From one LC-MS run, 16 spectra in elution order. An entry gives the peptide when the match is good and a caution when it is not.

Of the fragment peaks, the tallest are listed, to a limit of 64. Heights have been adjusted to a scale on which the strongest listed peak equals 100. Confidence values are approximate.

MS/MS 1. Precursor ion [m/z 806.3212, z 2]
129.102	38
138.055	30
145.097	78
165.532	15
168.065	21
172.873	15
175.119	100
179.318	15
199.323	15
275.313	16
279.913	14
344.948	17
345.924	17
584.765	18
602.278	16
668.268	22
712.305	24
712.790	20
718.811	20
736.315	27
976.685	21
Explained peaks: nothing assigned
Call: unidentified

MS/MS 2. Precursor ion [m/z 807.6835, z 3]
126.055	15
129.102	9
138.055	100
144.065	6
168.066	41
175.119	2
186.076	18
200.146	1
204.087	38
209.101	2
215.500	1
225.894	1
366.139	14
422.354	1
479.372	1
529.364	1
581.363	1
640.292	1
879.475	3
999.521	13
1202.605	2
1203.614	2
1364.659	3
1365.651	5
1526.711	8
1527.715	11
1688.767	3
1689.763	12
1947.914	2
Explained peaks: nothing assigned
Call: unassigned

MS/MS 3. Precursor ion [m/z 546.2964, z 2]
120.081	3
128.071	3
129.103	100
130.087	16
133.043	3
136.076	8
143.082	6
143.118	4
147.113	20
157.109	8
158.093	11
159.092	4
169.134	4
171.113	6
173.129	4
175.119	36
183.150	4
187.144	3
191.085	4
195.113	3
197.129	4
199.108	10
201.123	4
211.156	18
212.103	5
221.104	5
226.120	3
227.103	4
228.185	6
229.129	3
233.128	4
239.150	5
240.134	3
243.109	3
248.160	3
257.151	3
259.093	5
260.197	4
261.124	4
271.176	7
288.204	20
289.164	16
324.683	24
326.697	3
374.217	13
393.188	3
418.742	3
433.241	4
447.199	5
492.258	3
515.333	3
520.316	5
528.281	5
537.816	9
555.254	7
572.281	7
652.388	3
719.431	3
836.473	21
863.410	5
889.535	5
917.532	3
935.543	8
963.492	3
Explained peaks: y1 147.113 | y2 260.197 | y4 520.316 | y8 963.492 | b5 572.281 | y1-H2O 129.103 | y1-NH3 130.087 | b2-NH3 226.120 | b5-NH3 555.254 | immonium Y 136.076
Call: KNQSNPYLK
Est. probability: 0.75
Next best: anything else (confidence 0.25)

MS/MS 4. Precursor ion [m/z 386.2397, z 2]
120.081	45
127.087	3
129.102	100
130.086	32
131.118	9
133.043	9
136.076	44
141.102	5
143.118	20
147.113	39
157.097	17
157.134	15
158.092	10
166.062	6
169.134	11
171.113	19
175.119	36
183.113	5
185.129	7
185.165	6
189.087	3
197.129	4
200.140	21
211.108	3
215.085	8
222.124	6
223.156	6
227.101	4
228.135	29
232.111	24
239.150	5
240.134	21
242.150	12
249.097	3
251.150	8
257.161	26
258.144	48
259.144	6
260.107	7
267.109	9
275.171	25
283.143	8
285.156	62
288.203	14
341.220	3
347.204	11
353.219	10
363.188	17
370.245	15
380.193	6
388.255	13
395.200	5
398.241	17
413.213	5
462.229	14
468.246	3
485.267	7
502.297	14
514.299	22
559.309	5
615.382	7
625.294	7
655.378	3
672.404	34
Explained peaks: y1 147.113 | y2 275.171 | y3 388.255 | y4 502.297 | y5 615.382 | y6 672.404 | b2 157.097 | y1-NH3 130.086 | y2-H2O 257.161 | y2-NH3 258.144 | y3-H2O 370.245 | y4-NH3 485.267 | y6-NH3 655.378 | a2 129.102 | int. GLN 285.156 | int. LNI 341.220 | int. GLNI 398.241
Call: VGLNIQK
Est. probability: 0.95

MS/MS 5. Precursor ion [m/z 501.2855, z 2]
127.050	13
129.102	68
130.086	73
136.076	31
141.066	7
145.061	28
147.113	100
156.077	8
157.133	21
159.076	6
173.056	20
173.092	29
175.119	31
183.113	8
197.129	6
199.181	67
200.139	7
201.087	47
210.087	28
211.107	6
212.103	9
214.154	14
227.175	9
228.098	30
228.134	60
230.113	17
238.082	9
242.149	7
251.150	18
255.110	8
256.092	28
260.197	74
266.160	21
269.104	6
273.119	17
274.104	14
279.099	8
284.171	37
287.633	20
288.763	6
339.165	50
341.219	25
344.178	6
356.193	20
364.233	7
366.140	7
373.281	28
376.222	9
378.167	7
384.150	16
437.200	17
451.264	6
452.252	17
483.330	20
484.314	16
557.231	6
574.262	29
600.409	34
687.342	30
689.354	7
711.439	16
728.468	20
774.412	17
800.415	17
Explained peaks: y1 147.113 | y2 260.197 | y3 373.281 | y5 600.409 | y6 728.468 | b2 173.056 | b3 274.104 | y1-H2O 129.102 | y1-NH3 130.086 | y4-H2O 483.330 | y4-NH3 484.314 | y6-NH3 711.439 | b3-H2O 256.092 | b4-H2O 384.150 | a2 145.061 | int. VQI 341.219 | int. QVQ 356.193
Call: DGTQVQILK
Est. probability: 0.95

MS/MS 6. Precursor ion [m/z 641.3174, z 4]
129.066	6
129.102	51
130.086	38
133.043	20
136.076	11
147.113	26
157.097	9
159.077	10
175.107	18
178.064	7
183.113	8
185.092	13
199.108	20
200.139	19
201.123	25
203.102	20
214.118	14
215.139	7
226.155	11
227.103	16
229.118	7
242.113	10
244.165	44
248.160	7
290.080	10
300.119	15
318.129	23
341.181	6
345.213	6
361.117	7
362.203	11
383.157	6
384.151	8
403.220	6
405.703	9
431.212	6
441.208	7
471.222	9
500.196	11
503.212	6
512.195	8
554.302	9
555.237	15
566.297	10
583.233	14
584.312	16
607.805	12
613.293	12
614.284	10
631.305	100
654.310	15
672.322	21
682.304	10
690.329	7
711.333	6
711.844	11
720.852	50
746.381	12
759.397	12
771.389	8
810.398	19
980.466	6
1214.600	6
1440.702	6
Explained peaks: nothing assigned
Call: no peptide assigned

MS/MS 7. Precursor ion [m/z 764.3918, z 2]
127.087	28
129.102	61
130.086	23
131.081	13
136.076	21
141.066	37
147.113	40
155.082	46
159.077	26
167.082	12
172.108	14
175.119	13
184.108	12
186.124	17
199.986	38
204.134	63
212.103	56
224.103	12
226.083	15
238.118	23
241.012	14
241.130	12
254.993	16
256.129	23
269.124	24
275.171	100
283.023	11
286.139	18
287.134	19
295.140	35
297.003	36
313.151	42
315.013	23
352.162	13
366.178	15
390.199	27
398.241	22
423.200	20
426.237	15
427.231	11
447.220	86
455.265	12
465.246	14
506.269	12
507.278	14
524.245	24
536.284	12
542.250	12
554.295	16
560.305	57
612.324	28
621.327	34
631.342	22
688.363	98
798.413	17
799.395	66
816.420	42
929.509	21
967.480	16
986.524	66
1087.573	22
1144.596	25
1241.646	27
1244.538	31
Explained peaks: nothing assigned
Call: not identified

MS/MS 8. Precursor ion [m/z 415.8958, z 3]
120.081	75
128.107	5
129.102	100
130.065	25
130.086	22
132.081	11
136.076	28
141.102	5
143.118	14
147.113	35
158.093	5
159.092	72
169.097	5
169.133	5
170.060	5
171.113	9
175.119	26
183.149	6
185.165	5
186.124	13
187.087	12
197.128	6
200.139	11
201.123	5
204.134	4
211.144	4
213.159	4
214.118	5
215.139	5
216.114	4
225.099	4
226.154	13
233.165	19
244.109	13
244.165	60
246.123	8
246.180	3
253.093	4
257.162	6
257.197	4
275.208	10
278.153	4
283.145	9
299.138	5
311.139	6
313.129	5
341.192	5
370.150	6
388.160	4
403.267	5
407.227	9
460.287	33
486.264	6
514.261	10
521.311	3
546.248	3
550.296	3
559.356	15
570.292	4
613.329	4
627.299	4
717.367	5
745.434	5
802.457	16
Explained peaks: y1 147.113 | y2 275.208 | y4 403.267 | y5 460.287 | y6 559.356 | y7 745.434 | y8 802.457 | b2 171.113 | y1-H2O 129.102 | y1-NH3 130.086 | y2-H2O 257.197 | a2 143.118 | int. VGG 214.118 | int. GAK 257.162 | int. GSWG 388.160 | immonium W 159.092
Call: IGSWGWVGGAKK
Est. probability: 0.99

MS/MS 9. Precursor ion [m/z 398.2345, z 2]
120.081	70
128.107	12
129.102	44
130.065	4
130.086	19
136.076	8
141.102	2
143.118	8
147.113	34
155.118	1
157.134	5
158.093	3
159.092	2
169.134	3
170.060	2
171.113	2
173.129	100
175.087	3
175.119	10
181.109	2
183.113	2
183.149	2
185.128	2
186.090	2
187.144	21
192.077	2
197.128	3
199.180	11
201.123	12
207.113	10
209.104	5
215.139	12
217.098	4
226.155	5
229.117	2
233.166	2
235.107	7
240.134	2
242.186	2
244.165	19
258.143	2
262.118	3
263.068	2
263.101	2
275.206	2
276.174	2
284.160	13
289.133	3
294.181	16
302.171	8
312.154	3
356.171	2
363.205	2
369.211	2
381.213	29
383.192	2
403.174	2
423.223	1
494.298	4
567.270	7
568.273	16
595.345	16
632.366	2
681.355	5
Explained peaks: y1 147.113 | y2 294.181 | y3 381.213 | y4 494.298 | y5 595.345 | b2 201.123 | b3 302.171 | y1-H2O 129.102 | y1-NH3 130.086 | y3-H2O 363.205 | b2-H2O 183.113 | b3-H2O 284.160 | a2 173.129 | int. IT-CO 187.144 | int. IT-H2O 197.128 | int. SF-CO 207.113 | int. IT 215.139 | int. SF-H2O 217.098 | int. SF 235.107 | immonium F 120.081
Call: SITISFK
Est. probability: 0.80
Next best: anything else (confidence 0.20)

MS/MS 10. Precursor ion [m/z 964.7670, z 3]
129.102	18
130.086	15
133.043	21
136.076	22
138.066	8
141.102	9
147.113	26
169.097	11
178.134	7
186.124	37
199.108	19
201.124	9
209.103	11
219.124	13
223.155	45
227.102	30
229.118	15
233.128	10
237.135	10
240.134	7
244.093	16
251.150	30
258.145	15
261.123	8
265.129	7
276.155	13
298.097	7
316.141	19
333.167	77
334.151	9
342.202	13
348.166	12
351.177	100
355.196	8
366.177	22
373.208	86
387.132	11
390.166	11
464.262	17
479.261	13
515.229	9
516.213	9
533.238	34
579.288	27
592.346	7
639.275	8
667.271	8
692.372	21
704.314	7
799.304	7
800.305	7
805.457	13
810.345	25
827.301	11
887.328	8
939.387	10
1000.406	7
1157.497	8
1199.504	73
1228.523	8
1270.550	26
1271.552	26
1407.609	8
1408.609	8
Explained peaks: nothing assigned
Call: not identified

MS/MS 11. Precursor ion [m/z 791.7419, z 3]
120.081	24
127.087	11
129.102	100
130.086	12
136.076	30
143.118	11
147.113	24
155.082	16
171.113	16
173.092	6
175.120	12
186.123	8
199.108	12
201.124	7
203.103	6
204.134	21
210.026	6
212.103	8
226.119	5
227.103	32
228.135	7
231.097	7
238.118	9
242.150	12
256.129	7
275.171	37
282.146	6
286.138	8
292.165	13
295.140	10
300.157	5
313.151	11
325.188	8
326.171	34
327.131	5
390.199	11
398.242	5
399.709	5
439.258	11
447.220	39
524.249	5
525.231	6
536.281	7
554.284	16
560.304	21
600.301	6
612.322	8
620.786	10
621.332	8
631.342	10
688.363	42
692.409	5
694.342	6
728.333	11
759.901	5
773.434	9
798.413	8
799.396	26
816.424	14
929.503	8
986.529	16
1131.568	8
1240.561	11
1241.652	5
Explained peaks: nothing assigned
Call: none found

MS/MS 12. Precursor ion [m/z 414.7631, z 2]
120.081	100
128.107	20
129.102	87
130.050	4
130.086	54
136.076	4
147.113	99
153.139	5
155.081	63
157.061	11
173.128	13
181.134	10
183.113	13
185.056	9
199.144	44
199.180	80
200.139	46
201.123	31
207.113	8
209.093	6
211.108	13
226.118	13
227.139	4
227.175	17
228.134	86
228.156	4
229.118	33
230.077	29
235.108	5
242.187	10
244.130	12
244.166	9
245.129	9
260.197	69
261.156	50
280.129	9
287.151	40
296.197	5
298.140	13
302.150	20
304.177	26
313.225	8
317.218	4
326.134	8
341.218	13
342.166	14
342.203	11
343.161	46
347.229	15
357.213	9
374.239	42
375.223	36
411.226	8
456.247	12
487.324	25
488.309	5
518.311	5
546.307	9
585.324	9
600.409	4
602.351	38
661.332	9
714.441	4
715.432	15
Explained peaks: y1 147.113 | y2 260.197 | y3 375.223 | y4 488.309 | y5 602.351 | y6 715.432 | b2 227.175 | b3 341.218 | y1-H2O 129.102 | y1-NH3 130.086 | y2-H2O 242.187 | y3-H2O 357.213 | y5-NH3 585.324 | a2 199.180 | a3 313.225 | int. IDL 342.203 | int. NID 343.161 | int. LNID 456.247
Call: LLNIDLK
Est. probability: 0.95

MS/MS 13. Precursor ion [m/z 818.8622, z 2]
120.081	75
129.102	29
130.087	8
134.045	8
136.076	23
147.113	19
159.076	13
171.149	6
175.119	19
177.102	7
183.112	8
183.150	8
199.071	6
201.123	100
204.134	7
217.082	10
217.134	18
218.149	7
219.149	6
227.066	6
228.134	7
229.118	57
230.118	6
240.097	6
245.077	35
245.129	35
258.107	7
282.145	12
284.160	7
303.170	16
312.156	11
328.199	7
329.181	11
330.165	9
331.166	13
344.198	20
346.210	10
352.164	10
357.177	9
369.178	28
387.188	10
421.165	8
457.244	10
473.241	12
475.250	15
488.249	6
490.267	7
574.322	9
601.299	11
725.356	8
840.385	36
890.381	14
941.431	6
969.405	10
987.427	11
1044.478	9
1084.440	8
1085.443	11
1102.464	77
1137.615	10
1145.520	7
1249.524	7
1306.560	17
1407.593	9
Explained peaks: nothing assigned
Call: not identified

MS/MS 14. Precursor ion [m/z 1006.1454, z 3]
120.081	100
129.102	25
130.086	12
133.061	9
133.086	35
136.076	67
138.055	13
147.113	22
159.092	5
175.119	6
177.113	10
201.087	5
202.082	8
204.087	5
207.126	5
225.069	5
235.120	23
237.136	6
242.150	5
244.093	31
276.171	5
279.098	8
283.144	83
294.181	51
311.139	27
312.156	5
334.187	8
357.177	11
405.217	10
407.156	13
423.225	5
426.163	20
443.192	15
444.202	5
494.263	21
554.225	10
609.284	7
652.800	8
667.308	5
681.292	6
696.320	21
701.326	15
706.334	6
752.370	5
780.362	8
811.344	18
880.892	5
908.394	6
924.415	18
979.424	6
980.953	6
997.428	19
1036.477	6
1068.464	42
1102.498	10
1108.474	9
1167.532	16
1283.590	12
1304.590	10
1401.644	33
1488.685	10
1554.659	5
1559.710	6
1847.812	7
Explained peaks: nothing assigned
Call: no peptide assigned

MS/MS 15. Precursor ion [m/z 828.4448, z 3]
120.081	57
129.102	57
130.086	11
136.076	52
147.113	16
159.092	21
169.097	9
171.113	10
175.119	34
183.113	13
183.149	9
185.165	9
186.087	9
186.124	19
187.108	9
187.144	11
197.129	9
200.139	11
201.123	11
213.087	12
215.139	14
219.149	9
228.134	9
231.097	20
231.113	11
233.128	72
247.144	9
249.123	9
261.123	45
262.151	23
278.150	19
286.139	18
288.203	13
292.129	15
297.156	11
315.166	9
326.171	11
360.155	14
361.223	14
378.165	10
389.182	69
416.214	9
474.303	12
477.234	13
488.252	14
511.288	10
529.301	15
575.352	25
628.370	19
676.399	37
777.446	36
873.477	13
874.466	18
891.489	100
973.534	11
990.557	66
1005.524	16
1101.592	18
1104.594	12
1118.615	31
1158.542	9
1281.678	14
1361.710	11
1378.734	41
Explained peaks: nothing assigned
Call: unassigned

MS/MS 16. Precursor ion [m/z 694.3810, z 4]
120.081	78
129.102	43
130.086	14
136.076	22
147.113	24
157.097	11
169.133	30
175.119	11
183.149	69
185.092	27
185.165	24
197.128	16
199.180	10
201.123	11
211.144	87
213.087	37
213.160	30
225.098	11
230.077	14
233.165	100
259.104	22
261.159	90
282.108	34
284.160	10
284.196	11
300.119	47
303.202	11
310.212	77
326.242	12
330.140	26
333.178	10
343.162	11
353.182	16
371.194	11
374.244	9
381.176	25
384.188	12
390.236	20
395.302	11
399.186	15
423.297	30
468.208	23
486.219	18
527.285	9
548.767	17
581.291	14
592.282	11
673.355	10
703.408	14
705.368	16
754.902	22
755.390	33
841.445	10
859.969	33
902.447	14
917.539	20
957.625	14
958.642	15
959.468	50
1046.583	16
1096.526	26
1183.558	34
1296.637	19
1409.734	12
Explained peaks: nothing assigned
Call: no peptide assigned

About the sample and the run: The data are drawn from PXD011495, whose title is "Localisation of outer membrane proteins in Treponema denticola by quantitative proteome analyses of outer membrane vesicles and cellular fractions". Sample species: Treponema denticola ATCC 35405. Sample details: strain: ATCC 35405. The proteins underwent trypsin digestion. The experiment used Q Exactive as its mass spectrometer.